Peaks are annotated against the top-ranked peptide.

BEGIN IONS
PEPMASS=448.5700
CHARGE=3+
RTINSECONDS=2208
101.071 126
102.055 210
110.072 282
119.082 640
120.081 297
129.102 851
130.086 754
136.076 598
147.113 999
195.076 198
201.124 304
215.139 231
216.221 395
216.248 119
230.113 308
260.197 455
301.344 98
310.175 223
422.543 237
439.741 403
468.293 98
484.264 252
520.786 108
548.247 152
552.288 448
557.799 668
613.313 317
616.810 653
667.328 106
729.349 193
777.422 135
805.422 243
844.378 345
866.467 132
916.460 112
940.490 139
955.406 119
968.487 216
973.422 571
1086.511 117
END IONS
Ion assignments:
101.07: Imm-Q
102.06: Imm-E
120.08: Imm-F
129.10: y1-H2O
130.09: y1-NH3
136.08: Imm-Y
147.11: y1
230.11: b2
310.18: y2
484.26: y8^2
557.80: y9^2
613.31: y10-NH3^2
866.47: y7
Possible sequences:
1) TQFTTREGLYK | 0.99
Molecular formula: C60H94N16O19 | Monoisotopic mass: 1342.6881 Da | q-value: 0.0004 | Organism: Mus musculus | Neutral mass: 1342.688 Da

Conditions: The sample is from Mus musculus. Label-free total protein approach proteomics comparing young (1 month) and aged (22 month) mouse brains. Hippocampus, frontal cortex and cerebellum from five animals per age group were analysed to assess age-related changes in energy metabolism and neurotransmission proteins. Sample details: strain: C57BL/10J; extract: SDS lysate, MED FASP LysC and trypsin digest. Digested with trypsin. Acquired on Q Exactive HF with HCD.